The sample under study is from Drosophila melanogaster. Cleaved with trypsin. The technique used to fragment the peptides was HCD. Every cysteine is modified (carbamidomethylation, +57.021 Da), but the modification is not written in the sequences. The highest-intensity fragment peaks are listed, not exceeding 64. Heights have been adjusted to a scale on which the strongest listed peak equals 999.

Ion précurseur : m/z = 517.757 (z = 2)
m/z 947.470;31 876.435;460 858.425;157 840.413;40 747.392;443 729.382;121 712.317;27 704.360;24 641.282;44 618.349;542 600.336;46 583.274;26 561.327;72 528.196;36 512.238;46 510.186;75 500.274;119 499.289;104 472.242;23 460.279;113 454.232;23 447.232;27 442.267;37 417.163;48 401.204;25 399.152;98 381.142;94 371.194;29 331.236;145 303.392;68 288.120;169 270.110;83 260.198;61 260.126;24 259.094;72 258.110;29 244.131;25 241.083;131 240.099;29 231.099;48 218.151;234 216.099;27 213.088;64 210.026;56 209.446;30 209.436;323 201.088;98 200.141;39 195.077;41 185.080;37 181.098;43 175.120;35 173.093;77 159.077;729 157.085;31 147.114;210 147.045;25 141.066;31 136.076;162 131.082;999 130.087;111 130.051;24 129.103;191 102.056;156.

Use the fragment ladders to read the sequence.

For precursor m/z 517.757 and charge 2+: neutral mass 1033.499 Da.

y series, C-terminal end first, starting from the mass of water plus a proton (19.018):
y1 147.114: +128.096 = K
y2 218.151: +71.037 = A
y3 331.236: +113.085 = L/I
y4 460.279: +129.043 = E
y5 561.327: +101.048 = T
y6 618.349: +57.022 = G
y7 747.392: +129.043 = E
y8 876.435: +129.043 = E
y9 947.470: +71.035 = A
Going from the last y ion to the whole peptide (MH+): 87.04 = S

Reading from the N-terminal end, the b series starts at a proton (1.007):
b2 159.077: +158.070 = a gap that may be A + S, or G + T (this step gives no order)
b3 288.120: +129.043 = E
b4 417.163: +129.043 = E

The peptide assignment is SAEEGTELAK, for which the calculated mass is 1033.493 Da. Caveat: nothing in these steps tells L from I.

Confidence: firm
Peak assignments: 147.114 y1; 218.151 y2; 331.236 y3; 460.279 y4; 561.327 y5; 618.349 y6; 747.392 y7; 876.435 y8; 947.470 y9; 159.077 b2; 288.120 b3; 417.163 b4; 129.103 y1-H2O; 130.087 y1-NH3; 200.141 y2-H2O; 442.267 y4-H2O; 600.336 y6-H2O; 729.382 y7-H2O; 858.425 y8-H2O; 141.066 b2-H2O; 270.110 b3-H2O; 399.152 b4-H2O; 131.082 a2; 260.126 a3; 173.093 internal AE-CO; 201.088 internal AE; 213.088 internal TE-H2O; 231.099 internal TE; 241.083 internal EE-H2O; 259.094 internal EE; 401.204 internal GTEL; 102.056 immonium E